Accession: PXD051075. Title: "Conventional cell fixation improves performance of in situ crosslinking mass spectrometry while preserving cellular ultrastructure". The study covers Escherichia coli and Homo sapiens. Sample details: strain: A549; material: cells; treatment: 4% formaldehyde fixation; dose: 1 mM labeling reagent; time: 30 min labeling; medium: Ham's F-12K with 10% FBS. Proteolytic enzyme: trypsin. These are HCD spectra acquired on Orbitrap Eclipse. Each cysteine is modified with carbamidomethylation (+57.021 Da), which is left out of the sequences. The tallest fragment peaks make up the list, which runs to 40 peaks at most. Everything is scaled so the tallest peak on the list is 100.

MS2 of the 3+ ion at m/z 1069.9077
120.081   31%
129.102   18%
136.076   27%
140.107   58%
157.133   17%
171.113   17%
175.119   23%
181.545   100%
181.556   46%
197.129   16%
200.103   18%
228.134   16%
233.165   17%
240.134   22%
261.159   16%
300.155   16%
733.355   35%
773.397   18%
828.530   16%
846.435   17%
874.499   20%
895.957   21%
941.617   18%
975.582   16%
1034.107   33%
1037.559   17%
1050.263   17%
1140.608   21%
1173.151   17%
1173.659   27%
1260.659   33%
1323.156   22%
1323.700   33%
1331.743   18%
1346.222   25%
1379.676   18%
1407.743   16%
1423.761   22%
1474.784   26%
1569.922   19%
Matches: no peptide assigned
Precursor neutral mass: 3206.701 Da